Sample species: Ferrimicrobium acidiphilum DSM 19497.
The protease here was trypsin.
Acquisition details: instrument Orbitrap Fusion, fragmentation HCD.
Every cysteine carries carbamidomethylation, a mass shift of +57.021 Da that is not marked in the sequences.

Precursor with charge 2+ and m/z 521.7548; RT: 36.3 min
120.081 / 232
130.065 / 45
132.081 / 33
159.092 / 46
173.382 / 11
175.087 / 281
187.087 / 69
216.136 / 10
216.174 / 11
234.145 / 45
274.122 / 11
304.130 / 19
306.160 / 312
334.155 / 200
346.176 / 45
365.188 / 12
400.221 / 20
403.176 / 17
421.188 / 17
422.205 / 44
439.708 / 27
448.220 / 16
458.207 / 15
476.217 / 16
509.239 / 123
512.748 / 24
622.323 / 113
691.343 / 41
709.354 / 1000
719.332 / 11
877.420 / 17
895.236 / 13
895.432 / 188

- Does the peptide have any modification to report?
  No, there is none to report.

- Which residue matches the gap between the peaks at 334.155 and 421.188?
  The difference is 87.033, which corresponds to serine (S), residue mass 87.032.

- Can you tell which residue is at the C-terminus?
  Lysine, i.e. K.

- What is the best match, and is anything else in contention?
  FWSLSGMSK
Estimated confidence: secure, 99%
Other candidates: none close

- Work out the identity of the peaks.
  120.081 [imm. F] | 159.092 [imm. W] | 216.136 [y2-H2O] | 234.145 [y2] | 306.160 [a2] | 334.155 [b2] | 346.176 [y7-H2O++] | 365.188 [y3] | 403.176 [b3-H2O] | 421.188 [b3] | 422.205 [y4] | 439.708 [y8-NH3++] | 448.220 [y8++] | 509.239 [y5] | 512.748 [p-H2O++] | 622.323 [y6] | 691.343 [y7-H2O] | 709.354 [y7] | 877.420 [y8-H2O] | 895.432 [y8]

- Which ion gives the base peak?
  That's y7 at m/z 709.354, in other words the last 7 residues (SLSGMSK), charge 1+.

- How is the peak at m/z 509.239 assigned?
  The signal at m/z 509.239 is annotated y5: the last 5 residues (SGMSK), charge 1+.

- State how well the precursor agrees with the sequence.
  Theoretical m/z 521.7550; mass error -0.3 ppm.

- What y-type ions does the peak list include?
  y2, y3, y4, y5, y6, y7 and y8.